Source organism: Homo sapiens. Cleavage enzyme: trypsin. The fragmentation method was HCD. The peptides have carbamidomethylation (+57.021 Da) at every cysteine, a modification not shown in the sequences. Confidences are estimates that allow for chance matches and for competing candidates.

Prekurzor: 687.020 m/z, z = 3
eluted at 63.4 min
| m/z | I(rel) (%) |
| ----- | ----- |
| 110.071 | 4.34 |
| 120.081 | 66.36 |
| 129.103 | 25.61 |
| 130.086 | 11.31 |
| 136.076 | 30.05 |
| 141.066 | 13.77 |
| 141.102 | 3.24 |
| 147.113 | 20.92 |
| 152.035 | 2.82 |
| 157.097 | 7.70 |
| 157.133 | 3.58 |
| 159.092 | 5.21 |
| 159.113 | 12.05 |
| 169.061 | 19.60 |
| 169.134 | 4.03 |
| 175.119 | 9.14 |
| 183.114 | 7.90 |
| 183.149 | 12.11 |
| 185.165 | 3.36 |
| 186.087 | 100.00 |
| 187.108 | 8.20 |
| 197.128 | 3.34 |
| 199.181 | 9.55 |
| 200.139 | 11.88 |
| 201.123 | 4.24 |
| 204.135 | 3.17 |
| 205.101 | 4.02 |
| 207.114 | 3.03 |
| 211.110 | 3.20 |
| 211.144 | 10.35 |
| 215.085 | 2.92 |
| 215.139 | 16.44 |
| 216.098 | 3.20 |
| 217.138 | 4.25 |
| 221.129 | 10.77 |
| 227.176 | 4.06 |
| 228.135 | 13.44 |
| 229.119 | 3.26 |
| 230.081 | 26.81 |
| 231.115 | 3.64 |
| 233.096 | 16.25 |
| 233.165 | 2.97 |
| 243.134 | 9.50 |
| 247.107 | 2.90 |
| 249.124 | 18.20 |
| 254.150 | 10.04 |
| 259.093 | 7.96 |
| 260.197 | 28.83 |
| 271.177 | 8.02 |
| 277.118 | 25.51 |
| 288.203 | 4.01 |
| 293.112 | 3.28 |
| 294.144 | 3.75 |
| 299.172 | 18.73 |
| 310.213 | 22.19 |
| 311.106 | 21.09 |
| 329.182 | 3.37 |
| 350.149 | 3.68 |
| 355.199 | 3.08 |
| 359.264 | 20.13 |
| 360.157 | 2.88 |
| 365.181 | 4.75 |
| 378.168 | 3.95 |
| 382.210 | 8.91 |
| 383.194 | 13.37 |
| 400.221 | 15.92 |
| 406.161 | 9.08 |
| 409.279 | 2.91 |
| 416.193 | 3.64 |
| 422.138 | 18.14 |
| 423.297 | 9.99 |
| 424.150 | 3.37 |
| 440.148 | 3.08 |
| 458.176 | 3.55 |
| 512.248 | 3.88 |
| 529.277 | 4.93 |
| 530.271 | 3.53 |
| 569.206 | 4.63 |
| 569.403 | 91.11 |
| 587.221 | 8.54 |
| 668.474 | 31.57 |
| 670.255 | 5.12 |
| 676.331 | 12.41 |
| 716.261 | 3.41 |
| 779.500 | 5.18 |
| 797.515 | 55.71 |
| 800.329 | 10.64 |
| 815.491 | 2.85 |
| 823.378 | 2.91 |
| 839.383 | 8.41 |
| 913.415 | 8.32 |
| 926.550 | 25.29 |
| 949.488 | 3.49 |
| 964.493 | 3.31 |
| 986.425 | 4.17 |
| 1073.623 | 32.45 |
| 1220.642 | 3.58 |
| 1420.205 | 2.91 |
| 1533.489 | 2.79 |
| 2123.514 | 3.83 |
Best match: ANITFEYM(ox)FEEVPIVIK (prob. 99%)
Mods: oxidation on M8 | Monoisotopic mass: 2058.0384 Da | Explained intensity: 77% | Source protein: Eukaryotic translation initiation factor 3 subunit H (EIF3H, O15372) | Protein's organism: Homo sapiens
Peak annotations: b2 186.087, y5 569.403, F immonium 120.081, y7 797.515, y9 1073.623, y6 668.474, Y immonium 136.076, y2 260.197, y1-H2O 129.103, FE internal 277.118, y8 926.550, VPI internal 310.213, YM(ox) internal 311.106, y1 147.113, y3 359.264, b2-NH3 169.061, b3 299.172, TF internal 249.124, EYM(ox)-H2O internal 422.138, IT internal 215.139, b4 400.221, NI internal 228.135, b4-NH3 383.194, b6 676.331, PI-CO internal 183.149, NI-CO internal 200.139, y1-NH3 130.086, TF-CO internal 221.129, PI internal 211.144, PIVI internal 423.297, FEE internal 406.161, b4-H2O 382.210, FEYM(ox) internal 587.221, b7 839.383, a3 271.177, EE internal 259.093, y7-H2O 779.500, b5-H2O 529.277, EV-CO internal 201.123, b8 986.425, VP-CO internal 169.134, TFE internal 378.168, y10 1220.642, YM(ox)F internal 458.176, NIT internal 329.182, VP internal 197.128, EY internal 293.112, EV internal 229.119, EV-H2O internal 211.110, EYM(ox) internal 440.148, VPIV internal 409.279, TFE-H2O internal 360.157